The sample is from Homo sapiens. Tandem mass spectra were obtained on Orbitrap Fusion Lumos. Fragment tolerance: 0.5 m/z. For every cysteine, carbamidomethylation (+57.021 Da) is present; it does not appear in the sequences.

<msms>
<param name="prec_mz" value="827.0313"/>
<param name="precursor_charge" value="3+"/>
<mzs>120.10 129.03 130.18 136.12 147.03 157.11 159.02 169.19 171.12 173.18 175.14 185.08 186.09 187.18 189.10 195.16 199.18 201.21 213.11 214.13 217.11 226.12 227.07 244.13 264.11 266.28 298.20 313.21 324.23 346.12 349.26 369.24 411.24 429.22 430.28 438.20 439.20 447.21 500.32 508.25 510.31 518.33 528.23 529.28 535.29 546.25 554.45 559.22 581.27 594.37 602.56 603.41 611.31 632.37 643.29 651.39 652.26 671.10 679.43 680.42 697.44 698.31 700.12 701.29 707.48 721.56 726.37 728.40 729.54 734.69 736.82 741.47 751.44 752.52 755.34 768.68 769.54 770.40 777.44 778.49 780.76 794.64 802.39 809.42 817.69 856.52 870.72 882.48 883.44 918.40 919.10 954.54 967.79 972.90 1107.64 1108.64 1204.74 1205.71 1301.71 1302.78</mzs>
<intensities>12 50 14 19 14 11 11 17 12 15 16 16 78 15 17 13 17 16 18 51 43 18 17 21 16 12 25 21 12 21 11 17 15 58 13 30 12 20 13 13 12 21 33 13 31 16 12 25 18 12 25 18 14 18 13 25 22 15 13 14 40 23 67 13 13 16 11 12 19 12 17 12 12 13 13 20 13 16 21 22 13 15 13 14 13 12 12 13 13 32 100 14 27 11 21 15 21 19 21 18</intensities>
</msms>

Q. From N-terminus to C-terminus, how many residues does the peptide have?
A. 22 residues in total.

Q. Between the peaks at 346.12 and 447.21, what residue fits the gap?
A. The residue mass of threonine (T) is 101.05, which matches the gap of 101.09.

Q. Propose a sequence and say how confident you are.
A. SEETVPEAAS[Phospho]PPPPQGQPYFDR
Probability: 0.99
Other contenders: none

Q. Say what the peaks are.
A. 919.10 y16(2+) | 700.12 y12(2+) | 429.22 b4-H2O | 217.11 b2 | 697.44 y5 | 528.23 b5-H2O | 967.79 y17(2+) | 651.39 y11(2+) | 698.31 y5+i | 1301.71 y11 | 1204.74 y10 | 518.33 a5 | 1107.64 y9 | 346.12 b3 | 447.21 b4 | 1205.71 y10+i | 136.12 imm Y | 1302.78 y11+i | 199.18 b2-H2O | 546.25 b5 | 175.14 y1 | 794.64 precursor-H3PO4(3+) | 1108.64 y9+i | 680.42 y5-NH3 | 882.48 y7 | 529.28 b5-H2O+i | 643.29 b6 | 679.43 y5-H2O | 430.28 b4-H2O+i | 120.10 imm F | 349.26 y5(2+)

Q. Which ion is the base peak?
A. The peak at m/z 919.10 is the ion y16(2+), which here means the last 16 residues (EAASPPPPQGQPYFDR), charge 2+.